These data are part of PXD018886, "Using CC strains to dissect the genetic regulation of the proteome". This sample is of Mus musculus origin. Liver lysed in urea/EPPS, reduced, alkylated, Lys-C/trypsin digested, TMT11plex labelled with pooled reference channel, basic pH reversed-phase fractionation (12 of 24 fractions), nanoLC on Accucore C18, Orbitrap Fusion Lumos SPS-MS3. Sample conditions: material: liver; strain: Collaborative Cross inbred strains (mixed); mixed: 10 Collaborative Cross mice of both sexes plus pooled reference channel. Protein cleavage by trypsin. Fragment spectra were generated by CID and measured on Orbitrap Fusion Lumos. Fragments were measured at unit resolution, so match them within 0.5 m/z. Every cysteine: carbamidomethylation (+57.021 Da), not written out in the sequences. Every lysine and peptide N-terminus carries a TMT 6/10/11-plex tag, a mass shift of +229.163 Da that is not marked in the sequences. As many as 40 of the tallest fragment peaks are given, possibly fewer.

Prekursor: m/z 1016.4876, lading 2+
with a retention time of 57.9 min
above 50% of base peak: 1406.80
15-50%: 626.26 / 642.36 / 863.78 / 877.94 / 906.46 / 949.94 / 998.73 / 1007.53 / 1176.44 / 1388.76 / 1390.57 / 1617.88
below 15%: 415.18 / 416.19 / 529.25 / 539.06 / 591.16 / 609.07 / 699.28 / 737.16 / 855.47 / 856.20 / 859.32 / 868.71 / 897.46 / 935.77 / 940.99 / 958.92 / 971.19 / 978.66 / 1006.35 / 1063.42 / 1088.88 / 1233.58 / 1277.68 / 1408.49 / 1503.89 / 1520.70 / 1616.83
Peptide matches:
1. GELLGCFGLTEPNHGSD [99%]
Theoretical neutral mass: 2030.9570 Da; Mass error: +1.8 ppm; Matched intensity: 77%; Measured neutral mass: 2030.961 Da; Cleavage: one end was not made by the enzyme
What each peak is: 1406.80 [b11] | 626.26 [y6] | 877.94 [b14^2+] | 949.94 [b16^2+] | 1176.44 [b9] | 1007.53 [prec-H2O^2+] | 906.46 [b15^2+] | 1390.57 [y13] | 1388.76 [b11-H2O] | 1617.88 [b13] | 642.36 [b4] | 609.07 [y6-NH3] | 529.25 [y5 or b3] | 1277.68 [b10] | 1006.35 [b7] | 737.16 [y7-H2O] | 856.20 [y8] | 699.28 [b5] | 1063.42 [b8] | 415.18 [y4] | 859.32 [b6] | 1616.83 [y15] | 978.66 [a7] | 1503.89 [b12]